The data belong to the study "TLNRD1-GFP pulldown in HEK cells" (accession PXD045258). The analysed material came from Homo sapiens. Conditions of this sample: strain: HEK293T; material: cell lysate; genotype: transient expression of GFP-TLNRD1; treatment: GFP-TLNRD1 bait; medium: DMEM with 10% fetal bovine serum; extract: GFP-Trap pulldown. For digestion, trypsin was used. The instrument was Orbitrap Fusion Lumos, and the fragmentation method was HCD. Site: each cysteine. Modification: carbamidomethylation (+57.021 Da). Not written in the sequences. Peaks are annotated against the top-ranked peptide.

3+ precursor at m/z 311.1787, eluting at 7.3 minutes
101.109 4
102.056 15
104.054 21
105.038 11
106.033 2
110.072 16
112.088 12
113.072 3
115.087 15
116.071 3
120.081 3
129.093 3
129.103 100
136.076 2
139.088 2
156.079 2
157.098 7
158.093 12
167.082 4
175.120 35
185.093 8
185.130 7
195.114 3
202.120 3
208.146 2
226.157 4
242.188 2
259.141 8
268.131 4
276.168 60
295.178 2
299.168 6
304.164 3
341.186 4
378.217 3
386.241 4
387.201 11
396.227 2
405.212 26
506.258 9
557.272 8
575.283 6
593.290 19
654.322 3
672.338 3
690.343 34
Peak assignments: 175.120: y1 +R, 276.168: y2 +T, 405.212: y3 +E, 506.258: y4 +T, 593.290: y5 +S, 690.343: y6 +P, 242.188: b2 +IK, 158.093: y1-NH3, 259.141: y2-NH3, 387.201: y3-H2O, 575.283: y5-H2O, 672.338: y6-H2O, 157.098: internal-PS-CO, 167.082: internal-PS-H2O, 185.093: internal-PS, 226.157: internal-KP, 101.109: immonium K, 102.056: immonium E, 112.088: immonium R-NH3
Likeliest peptide: IKPSTETR
Confidence: confident, 98%
Mods: none
Elemental formula: C39H70N12O14
Precursor mass error: +0.9 ppm
Protein match: Serum response factor-binding protein 1 (SRFBP1, Q8NEF9)
Protein positions: 331-338
Order taken from the database: I1-K2